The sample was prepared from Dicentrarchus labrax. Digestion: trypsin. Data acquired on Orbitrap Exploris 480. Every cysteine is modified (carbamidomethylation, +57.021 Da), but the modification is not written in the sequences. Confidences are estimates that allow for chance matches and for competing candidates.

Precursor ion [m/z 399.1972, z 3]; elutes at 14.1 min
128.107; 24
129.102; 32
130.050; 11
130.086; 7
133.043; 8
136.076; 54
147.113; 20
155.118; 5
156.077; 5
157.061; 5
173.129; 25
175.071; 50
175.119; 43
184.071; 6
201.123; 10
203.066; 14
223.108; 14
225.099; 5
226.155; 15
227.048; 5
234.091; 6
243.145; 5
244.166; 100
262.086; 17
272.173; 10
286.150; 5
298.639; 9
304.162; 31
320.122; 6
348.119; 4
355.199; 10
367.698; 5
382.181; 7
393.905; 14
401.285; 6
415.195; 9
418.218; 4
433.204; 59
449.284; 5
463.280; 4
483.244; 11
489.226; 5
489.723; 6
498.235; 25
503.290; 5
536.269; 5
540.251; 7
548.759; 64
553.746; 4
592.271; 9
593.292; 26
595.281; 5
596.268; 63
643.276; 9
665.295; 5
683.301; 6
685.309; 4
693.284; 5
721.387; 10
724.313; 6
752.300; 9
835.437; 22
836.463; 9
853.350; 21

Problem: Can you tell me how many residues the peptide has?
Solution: It contains 10 residues.

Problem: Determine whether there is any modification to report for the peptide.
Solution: No.

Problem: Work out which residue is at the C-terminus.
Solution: K = lysine.

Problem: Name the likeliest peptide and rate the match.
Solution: VTCNKGYEPK
Estimated probability: 99%

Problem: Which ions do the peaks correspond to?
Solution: y1-H2O 129.102; y1-NH3 130.086; imm C(cam) 133.043; imm Y 136.076; y1 147.113; a2 173.129; b2 201.123; y2-H2O 226.155; int TC-CO 234.091; int NK 243.145; y2 244.166; int TC 262.086; y3-H2O 355.199; y7²⁺ 418.218; y8-H2O²⁺ 489.226; y8-NH3²⁺ 489.723; y8²⁺ 498.235; y4 536.269; y9-NH3²⁺ 540.251; y9²⁺ 548.759; y5 593.292; y6 721.387; y7 835.437

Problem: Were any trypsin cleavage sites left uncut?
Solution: Missed cleavage count: 1; located after K5.

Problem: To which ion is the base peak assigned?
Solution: What appears at m/z 244.166 is y2, namely the last 2 residues (PK), charge 1+.

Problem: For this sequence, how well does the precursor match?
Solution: The m/z should be 399.1974 in theory, so the error is -0.4 ppm.

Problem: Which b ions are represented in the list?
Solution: b2.